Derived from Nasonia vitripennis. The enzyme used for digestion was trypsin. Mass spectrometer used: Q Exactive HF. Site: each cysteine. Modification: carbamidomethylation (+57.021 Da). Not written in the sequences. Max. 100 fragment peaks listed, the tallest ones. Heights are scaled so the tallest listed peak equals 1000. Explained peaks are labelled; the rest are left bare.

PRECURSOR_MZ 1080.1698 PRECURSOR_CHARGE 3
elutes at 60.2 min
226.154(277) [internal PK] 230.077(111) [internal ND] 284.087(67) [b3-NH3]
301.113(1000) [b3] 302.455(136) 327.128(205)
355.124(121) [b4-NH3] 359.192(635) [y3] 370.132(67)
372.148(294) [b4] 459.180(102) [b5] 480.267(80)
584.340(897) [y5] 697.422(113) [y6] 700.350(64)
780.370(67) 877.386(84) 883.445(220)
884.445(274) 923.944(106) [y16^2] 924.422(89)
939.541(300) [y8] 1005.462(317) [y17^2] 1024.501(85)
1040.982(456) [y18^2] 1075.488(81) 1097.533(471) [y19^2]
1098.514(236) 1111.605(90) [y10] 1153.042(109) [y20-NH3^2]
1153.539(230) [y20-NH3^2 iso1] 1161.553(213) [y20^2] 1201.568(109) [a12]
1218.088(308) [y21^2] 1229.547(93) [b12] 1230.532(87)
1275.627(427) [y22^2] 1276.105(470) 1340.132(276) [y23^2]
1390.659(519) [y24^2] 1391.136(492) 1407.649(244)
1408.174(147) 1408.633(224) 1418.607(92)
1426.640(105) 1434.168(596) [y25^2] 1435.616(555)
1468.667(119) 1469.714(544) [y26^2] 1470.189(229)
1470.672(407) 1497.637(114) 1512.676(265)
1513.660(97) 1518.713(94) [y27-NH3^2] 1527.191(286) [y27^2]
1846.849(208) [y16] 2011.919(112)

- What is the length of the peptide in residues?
  Length: 29 residues.

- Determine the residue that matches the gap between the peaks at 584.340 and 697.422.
  Measured gap 113.082 versus residue mass 113.084: a match to leucine or isoleucine (L/I).

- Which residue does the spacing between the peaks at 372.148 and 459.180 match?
  A difference of 87.032 is observed; it matches serine (S), residue mass 87.032.

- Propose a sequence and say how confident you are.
  ANDASTEDLQLAYCGTCKEGDLEIPKPDK
Certainty: high, 99%

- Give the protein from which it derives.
  Kazal-like domain-containing protein (A0A7M7QMC3), residues 504 to 532; number of other genes with the same peptide: 2.

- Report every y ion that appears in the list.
  y3, y5, y6, y8, y10, y16, y17, y18, y19, y20, y21, y22, y23, y24, y25, y26 and y27.